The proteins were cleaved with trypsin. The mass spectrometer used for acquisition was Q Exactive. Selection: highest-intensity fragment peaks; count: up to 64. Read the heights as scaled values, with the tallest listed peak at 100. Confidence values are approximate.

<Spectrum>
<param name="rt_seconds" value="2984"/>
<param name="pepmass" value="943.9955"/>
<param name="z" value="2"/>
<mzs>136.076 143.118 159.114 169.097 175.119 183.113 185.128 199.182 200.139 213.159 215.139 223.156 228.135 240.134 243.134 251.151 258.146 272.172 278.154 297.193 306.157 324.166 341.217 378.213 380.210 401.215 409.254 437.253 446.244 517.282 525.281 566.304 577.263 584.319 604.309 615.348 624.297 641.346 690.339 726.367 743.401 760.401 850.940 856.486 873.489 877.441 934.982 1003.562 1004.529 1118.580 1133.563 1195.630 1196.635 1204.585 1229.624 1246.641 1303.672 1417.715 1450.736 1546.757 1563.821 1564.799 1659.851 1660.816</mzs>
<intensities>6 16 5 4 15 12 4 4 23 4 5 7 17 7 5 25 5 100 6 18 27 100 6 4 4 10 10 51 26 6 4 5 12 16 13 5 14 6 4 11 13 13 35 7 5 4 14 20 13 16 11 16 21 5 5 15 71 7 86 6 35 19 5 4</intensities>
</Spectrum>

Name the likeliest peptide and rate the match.
SVHLFGQDFIQTLEPR [99%]

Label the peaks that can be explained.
[(175.119, "y1"), (272.172, "y2"), (401.215, "y3"), (615.348, "y5"), (743.401, "y6"), (856.486, "y7"), (1003.562, "y8"), (1118.580, "y9"), (1246.641, "y10"), (1303.672, "y11"), (1450.736, "y12"), (1563.821, "y13"), (850.940, "y14++"), (324.166, "b3"), (437.253, "b4"), (584.319, "b5"), (641.346, "b6"), (726.367, "y6-NH3"), (1229.624, "y10-NH3"), (169.097, "b2-H2O"), (306.157, "b3-H2O"), (566.304, "b5-H2O"), (159.114, "a2"), (409.254, "a4"), (934.982, "precursor-H2O++"), (215.139, "int TL"), (223.156, "int HL-CO"), (243.134, "int LE"), (251.151, "int HL"), (446.244, "int LFGQ")]

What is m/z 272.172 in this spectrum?
What appears at m/z 272.172 is y2, namely the last 2 residues (PR), charge 1+.